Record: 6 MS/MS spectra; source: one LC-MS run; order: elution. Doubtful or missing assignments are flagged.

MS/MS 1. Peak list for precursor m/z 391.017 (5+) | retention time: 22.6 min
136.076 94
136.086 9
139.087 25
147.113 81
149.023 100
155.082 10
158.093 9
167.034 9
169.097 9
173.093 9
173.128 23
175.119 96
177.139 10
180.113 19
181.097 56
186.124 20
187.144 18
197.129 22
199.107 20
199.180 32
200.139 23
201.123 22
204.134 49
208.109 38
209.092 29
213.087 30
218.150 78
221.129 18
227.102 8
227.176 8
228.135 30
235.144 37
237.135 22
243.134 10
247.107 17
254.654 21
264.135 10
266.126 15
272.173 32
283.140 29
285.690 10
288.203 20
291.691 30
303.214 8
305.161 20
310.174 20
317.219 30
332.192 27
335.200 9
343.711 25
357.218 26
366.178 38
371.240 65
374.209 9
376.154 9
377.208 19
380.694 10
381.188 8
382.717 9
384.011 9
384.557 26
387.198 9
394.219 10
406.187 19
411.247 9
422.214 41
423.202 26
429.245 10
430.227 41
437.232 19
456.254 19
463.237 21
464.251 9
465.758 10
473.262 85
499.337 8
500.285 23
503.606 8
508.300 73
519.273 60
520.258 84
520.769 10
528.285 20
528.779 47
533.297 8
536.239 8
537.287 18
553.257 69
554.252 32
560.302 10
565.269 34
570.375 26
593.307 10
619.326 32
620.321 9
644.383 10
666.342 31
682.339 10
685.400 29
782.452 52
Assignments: 147.113 y1; 218.150 y2; 430.227 y4; 343.711 y6^2; 200.139 y2-18; 201.123 y2-17; 335.200 y6-17^2; 456.254 y9-18^2; 520.769 y10-18^2; 208.109 b2-18; 209.092 b2-17; 305.161 b3-18
Putative peptide: QPPESLKLEAGDKKPDAK
P(correct): 60%

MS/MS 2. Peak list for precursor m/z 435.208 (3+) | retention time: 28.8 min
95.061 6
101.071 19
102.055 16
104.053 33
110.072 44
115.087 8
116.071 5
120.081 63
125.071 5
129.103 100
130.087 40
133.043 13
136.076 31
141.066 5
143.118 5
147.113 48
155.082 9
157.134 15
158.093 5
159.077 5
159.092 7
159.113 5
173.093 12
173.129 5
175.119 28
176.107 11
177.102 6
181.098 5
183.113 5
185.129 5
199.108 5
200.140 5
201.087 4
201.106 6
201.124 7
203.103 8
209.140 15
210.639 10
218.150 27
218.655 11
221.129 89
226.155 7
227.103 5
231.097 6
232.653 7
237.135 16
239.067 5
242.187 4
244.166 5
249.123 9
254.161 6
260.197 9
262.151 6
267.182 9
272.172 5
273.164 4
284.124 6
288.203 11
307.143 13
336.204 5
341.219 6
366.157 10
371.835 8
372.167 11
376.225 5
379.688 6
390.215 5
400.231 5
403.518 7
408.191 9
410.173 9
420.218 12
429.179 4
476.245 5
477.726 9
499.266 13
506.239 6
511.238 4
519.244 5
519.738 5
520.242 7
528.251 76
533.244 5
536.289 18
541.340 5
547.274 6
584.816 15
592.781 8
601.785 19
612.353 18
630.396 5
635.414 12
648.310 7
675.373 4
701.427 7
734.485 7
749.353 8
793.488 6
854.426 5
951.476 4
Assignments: 147.113 y1; 307.143 y2; 408.191 y3; 420.218 y6^2; 477.726 y7^2; 528.251 y8^2; 601.785 y9^2; 249.123 b2; 129.103 y1-18; 130.087 y1-17; 519.244 y8-18^2; 519.738 y8-17^2; 592.781 y9-18^2; 221.129 a2; 101.071 immonium Q; 120.081 immonium F; 133.043 immonium C(cam)
Putative peptide: TFTDRFQTC[+57.0215]K
P(correct): 99%
Mods: carbamidomethylation on C9; Molecular formula: C56H86N16O18S; Bond coverage: 7 of 9; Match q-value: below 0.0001

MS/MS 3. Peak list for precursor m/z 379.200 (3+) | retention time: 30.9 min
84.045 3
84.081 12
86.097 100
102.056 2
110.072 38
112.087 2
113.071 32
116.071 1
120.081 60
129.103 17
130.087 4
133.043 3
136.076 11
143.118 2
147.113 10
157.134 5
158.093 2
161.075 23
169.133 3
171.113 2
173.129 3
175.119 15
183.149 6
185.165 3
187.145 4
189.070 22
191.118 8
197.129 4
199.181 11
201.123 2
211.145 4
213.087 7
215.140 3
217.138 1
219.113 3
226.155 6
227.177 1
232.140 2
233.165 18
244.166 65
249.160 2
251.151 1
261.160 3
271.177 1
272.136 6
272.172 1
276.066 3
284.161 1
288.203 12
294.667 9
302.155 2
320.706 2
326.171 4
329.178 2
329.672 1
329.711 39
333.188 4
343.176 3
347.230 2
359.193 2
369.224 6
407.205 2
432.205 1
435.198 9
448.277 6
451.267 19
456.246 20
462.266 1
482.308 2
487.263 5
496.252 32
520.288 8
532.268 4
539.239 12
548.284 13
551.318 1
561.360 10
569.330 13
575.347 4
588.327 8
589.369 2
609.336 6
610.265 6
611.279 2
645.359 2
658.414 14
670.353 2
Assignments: 175.119 y1; 288.203 y2; 451.267 y3; 588.327 y4; 294.667 y4^2; 201.123 b2; 435.198 b4; 343.176 b6^2; 158.093 y1-17; 271.177 y2-17; 173.129 a2; 86.097 immonium L/I; 110.072 immonium H; 112.087 immonium R-17; 136.076 immonium Y
Putative peptide: SLSM[+15.9949]LHYIR
P(correct): 45%
Other possibilities: SLSM[+15.9949]LHYLR (prob. 45%)

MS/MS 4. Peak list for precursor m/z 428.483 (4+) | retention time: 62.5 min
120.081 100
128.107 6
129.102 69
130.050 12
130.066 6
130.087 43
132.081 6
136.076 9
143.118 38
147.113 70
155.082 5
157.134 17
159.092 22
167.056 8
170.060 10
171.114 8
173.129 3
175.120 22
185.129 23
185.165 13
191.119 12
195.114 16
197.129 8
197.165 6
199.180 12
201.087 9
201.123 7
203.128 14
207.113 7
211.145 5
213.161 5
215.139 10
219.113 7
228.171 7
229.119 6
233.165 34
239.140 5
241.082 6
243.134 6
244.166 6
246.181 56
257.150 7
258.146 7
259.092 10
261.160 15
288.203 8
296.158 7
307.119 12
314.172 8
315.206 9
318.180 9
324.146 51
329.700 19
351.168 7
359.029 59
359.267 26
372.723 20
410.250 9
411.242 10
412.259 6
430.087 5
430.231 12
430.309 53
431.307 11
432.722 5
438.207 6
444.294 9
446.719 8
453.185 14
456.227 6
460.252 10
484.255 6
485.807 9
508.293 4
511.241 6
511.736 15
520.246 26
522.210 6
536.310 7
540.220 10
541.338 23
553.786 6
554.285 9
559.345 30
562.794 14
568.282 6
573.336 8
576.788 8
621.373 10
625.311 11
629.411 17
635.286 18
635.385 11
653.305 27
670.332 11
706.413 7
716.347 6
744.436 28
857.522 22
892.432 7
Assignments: 147.113 y1; 246.181 y2; 359.267 y3; 559.345 y5; 324.146 b2; 453.185 b3; 540.220 b4; 653.305 b5; 520.246 b8^2; 576.788 b9^2; 129.102 y1-18; 130.087 y1-17; 228.171 y2-18; 541.338 y5-18; 522.210 b4-18; 892.432 b7-18; 446.719 b7-18^2; 511.241 b8-18^2; 511.736 b8-17^2; 625.311 a5; 296.158 LEA-18 internal; 314.172 LEA internal; 159.092 immonium W
Putative peptide: WHESIKEELEALVK
P(correct): 99%
Mods: none; Molecular formula: C78H123N19O24; Bond coverage: 9 of 13; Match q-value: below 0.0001

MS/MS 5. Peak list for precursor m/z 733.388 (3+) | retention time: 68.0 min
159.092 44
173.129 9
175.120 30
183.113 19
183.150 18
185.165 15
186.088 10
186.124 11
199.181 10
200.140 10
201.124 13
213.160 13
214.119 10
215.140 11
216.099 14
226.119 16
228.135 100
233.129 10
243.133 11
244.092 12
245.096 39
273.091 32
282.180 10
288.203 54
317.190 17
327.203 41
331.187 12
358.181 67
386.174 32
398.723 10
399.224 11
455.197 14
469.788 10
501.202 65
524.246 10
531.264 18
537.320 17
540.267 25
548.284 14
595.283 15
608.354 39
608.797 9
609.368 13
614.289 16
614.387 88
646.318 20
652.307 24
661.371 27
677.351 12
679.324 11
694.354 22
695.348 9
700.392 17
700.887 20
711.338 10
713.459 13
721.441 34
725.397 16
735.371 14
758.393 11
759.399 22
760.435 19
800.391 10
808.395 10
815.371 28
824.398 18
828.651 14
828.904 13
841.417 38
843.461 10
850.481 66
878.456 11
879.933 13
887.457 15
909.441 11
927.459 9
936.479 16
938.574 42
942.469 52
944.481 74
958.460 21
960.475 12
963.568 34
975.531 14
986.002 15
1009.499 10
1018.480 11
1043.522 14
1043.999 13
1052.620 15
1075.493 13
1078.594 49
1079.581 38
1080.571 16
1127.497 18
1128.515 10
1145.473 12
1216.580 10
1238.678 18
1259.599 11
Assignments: 614.387 y5; 713.459 y6; 938.574 y8; 469.788 y8^2; 1052.620 y9; 1238.678 y11; 879.933 y15^2; 936.479 y16^2; 986.002 y17^2; 228.135 b2; 327.203 b3; 960.475 b8; 927.459 y16-18^2; 942.469 b8-18; 1128.515 b10-18; 200.140 a2
Putative peptide: INVLEDFEGENPQVPKLEK
P(correct): 90%
Mods: none; Molecular formula: C98H156N24O33; Bond coverage: 8 of 18; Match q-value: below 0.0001

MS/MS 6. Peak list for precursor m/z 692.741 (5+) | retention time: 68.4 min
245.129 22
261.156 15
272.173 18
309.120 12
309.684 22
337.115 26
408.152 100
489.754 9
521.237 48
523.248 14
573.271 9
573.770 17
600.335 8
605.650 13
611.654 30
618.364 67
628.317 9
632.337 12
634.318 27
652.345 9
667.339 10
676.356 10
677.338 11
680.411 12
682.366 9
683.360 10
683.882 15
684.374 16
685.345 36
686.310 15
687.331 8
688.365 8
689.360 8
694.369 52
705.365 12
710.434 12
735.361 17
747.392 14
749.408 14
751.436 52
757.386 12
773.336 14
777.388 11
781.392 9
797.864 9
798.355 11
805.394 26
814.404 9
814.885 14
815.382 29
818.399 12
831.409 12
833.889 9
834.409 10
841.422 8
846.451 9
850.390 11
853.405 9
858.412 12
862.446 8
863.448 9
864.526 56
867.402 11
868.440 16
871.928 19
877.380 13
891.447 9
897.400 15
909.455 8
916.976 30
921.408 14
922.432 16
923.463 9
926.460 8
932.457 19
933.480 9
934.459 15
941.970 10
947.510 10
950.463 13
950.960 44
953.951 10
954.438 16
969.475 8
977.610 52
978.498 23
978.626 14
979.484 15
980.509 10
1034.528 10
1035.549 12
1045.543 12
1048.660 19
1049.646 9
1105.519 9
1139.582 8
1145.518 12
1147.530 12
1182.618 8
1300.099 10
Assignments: 261.156 y2; 618.364 y5; 309.684 y5^2; 749.408 y6; 777.388 y13^2; 891.447 y15^2; 941.970 y16^2; 628.317 y16^3; 978.498 b8; 489.754 b8^2; 667.339 b12^2; 897.400 b16^2; 953.951 b17^2; 933.480 y16-17^2; 846.451 b7-17
Putative peptide: IKQHLENDPGSNEDTDIPKGYMDLMPFINK
P(correct): 90%
Mods: none; Molecular formula: C151H235N39O50S2; Bond coverage: 9 of 29; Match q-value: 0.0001

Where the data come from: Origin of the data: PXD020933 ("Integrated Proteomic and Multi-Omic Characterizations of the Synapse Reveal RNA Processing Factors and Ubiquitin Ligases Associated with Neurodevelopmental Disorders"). The study's record names Homo sapiens and Mus musculus. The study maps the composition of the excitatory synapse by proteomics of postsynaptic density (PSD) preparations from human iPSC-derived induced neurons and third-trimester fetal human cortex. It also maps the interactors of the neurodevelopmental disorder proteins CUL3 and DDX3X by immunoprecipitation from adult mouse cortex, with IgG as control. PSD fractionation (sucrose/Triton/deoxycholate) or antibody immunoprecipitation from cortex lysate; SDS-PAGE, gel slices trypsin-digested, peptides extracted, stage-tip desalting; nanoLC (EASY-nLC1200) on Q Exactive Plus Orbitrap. Recorded for this sample: strain: hiPSC-derived induced neurons; material: induced neurons; time: 3 weeks; extract: postsynaptic density fraction. Peptides were generated by digestion with trypsin. How were the ions fragmented? By HCD.